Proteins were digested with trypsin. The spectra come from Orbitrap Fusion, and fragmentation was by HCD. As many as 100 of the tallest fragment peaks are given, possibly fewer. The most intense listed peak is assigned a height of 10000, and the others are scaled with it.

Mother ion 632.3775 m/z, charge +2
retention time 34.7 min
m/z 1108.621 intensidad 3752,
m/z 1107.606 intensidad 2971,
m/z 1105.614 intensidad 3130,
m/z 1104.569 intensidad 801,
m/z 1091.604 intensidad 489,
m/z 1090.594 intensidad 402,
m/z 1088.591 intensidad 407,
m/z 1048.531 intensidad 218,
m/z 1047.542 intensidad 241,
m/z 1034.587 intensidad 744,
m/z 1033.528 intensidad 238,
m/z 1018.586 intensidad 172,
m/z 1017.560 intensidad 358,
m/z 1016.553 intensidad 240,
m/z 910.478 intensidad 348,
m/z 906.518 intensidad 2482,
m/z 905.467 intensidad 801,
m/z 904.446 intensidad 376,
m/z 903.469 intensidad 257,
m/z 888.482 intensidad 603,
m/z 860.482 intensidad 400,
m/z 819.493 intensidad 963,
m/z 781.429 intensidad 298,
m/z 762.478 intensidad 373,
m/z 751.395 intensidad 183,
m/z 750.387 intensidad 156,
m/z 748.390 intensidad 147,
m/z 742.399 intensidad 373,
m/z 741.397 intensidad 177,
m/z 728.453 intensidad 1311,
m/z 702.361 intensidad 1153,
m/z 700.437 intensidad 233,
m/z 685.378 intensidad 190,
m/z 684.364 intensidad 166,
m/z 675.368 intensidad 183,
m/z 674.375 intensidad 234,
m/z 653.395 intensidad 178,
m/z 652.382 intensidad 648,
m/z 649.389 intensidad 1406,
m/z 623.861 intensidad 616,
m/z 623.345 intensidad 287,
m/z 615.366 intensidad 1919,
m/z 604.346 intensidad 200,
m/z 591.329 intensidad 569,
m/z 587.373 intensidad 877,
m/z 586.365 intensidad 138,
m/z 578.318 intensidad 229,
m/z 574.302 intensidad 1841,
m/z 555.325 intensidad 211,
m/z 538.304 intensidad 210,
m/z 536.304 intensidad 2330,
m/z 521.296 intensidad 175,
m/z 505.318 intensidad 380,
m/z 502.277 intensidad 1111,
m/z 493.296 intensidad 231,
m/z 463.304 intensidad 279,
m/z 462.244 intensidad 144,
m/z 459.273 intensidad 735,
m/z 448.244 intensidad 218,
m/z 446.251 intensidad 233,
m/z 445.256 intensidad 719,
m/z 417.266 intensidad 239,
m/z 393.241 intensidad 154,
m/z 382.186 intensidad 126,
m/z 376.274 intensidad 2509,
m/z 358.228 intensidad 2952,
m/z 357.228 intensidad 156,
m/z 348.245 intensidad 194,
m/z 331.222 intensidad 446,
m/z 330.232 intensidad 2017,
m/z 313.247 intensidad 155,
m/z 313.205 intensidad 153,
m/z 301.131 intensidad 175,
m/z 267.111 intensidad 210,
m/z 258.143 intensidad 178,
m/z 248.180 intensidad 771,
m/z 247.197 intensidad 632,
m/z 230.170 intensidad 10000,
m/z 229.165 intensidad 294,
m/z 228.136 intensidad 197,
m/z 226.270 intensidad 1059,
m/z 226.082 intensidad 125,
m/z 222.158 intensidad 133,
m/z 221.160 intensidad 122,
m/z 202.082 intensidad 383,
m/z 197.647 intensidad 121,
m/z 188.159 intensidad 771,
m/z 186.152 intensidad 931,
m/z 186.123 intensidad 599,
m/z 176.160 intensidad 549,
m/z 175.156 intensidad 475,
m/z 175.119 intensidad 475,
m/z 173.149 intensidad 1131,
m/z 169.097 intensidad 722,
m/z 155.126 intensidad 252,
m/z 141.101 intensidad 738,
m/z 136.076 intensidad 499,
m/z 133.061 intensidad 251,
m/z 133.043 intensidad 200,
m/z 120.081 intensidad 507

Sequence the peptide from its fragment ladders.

Precursor: m/z 632.3775; charge: 2+; neutral mass: 1262.740 Da.

y series (read from the C-terminus; start 19.018, water plus a proton):
y1 376.274: +357.256 = K(+229.16)
y2 536.304: +160.030 = C(+57.02)
y3 649.389: +113.085 = L/I
y4 762.478: +113.089 = L/I
y5 819.493: +57.015 = G
y6 906.518: +87.025 = S
End of the y ladder to MH+: 357.23 = Q with the terminal +229.16

b series, read from the N-terminus, beginning at a proton (1.007):
b1 358.228: +357.221 = Q with the terminal +229.16
b2 445.256: +87.028 = S
b3 502.277: +57.021 = G
b4 615.366: +113.089 = L/I
b5 728.453: +113.087 = L/I
b6 888.482: +160.029 = C(+57.02)
MH+ minus water minus the last b ion: 357.26 = K(+229.16)

It matches [TMT6plex]-QSGLLC[Carbamidomethyl]K[TMT6plex], which is 1262.742 Da by calculation. These steps cannot tell L from I.

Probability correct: 99%
Assignments: 230.170 cleaved tag | 358.228 b1 | 376.274 y1 | 906.518 y6 | 536.304 y2 | 330.232 a1 | 615.366 b4 | 649.389 y3 | 728.453 b5 | 502.277 b3 | 819.493 y5 | 587.373 a4 | 445.256 b2 | 623.861 precursor-NH3 2+ | 888.482 b6 | 860.482 a6 | 762.478 y4 | 417.266 a2 | 133.043 immonium C(cam) | 258.143 int. SGL